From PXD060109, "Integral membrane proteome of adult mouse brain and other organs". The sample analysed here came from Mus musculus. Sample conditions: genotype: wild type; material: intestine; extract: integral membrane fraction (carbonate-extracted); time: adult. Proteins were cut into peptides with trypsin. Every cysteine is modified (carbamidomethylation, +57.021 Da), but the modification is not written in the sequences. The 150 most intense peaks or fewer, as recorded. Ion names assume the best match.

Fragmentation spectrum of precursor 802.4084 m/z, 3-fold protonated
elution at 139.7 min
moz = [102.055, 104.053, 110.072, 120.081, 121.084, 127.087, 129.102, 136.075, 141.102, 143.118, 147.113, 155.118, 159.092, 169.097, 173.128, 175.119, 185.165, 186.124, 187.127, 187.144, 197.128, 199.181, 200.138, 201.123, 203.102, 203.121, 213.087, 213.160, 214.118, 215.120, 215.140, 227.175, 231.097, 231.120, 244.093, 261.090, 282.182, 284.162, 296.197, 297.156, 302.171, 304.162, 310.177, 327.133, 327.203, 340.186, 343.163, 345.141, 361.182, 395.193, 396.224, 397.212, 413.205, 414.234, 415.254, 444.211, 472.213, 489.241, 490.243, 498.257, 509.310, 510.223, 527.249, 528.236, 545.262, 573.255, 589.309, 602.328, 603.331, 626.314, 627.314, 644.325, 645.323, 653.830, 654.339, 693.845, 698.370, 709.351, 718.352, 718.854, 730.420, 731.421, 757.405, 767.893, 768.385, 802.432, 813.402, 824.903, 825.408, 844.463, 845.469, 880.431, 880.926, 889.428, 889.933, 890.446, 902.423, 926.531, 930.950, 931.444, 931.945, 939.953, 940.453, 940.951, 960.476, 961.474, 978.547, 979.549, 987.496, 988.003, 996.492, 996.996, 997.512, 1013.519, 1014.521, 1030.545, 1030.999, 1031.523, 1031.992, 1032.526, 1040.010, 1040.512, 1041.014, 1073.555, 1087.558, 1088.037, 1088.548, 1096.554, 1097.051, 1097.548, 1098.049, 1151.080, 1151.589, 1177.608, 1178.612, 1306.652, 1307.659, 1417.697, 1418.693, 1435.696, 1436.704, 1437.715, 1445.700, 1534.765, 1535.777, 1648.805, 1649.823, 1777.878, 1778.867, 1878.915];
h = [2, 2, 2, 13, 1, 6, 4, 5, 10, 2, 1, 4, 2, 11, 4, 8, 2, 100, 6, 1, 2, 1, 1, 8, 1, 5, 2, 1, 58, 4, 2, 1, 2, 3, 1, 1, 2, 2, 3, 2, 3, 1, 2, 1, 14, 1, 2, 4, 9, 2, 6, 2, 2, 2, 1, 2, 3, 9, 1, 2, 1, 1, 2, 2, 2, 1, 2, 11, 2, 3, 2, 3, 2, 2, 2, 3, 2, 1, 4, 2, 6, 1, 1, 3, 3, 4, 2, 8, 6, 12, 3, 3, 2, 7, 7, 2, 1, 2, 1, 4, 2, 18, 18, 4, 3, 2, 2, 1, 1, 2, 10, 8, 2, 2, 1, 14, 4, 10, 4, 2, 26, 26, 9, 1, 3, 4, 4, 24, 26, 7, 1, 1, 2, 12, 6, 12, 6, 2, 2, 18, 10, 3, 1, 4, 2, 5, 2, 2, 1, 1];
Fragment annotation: {"102.055": "imm(E)", "120.081": "imm(F)", "121.084": "imm(F) iso1", "159.092": "imm(W)", "173.128": "internal IS-28", "175.119": "y1", "185.165": "internal VI-28", "186.124": "a2", "187.127": "a2 iso1", "187.144": "internal LT-28", "197.128": "internal LT-18", "201.123": "internal IS", "203.102": "internal TE-28", "213.087": "internal TE-18", "213.160": "internal VI", "214.118": "b2", "215.120": "b2 iso1", "215.140": "internal LT", "231.097": "internal TE", "244.093": "internal EN", "284.162": "internal SLT-18", "302.171": "internal SLT", "304.162": "y2", "310.177": "b3-17", "327.133": "internal TEN-18", "327.203": "b3", "343.163": "internal ENV", "345.141": "internal TEN", "361.182": "y3", "396.224": "b4-18", "397.212": "b4-17", "414.234": "b4", "415.254": "internal ISLT", "444.211": "internal TENV", "472.213": "y4-17", "489.241": "y4", "490.243": "y4 iso1", "509.310": "b5-18", "589.309": "y9^2", "602.328": "y5", "603.331": "y5 iso1", "653.830": "y10^2", "709.351": "y11-18^2", "718.352": "y11^2", "718.854": "y11^2 iso1", "730.420": "y6", "731.421": "y6 iso1", "757.405": "b7", "824.903": "y13^2", "825.408": "y13^2 iso1", "844.463": "y7", "845.469": "y7 iso1", "880.431": "y14-18^2", "880.926": "y14-18^2 iso1", "889.428": "y14^2", "889.933": "y14^2 iso1", "930.950": "y15-18^2", "931.444": "y15-17^2", "931.945": "y15-17^2 iso1", "939.953": "y15^2", "940.453": "y15^2 iso1", "940.951": "y15^2 iso2", "987.496": "y16-18^2", "988.003": "y16-18^2 iso1", "996.492": "y16^2", "996.996": "y16^2 iso1", "1013.519": "y8-17", "1014.521": "y8-17 iso1", "1030.545": "y8", "1030.999": "y17-18^2", "1040.010": "y17^2", "1040.512": "y17^2 iso1", "1041.014": "y17^2 iso2", "1088.037": "y18-17^2", "1088.548": "y18-17^2 iso1", "1096.554": "y18^2", "1097.051": "y18^2 iso1", "1097.548": "y18^2 iso2", "1098.049": "y18^2 iso3", "1177.608": "y9", "1178.612": "y9 iso1", "1306.652": "y10", "1307.659": "y10 iso1", "1417.697": "y11-18", "1418.693": "y11-18 iso1", "1435.696": "y11", "1436.704": "y11 iso1", "1437.715": "y11 iso2", "1534.765": "y12", "1535.777": "y12 iso1", "1648.805": "y13"}
Potential peptides:
1) NVISLTENVEEFWNKLQGER - 99%
Theoretical neutral mass: 2404.2023 Da | Precursor mass error: +0.4 ppm | Explained intensity: 81% | Cleavages seen: 18 of 19 | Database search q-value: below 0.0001 | Protein: Integrin beta-4 (Itgb4, A2A863) | Protein positions: 206-225 | Residues the ladder does not order: N1-V2
Probable co-eluting peptide: VMAVDALASSHPLSSPADEIKTPDQIMELFDSITYSK (5+, m/z 802.20): y1 147.113, y4 498.257, y6 698.370, y7 813.402, y9 1073.555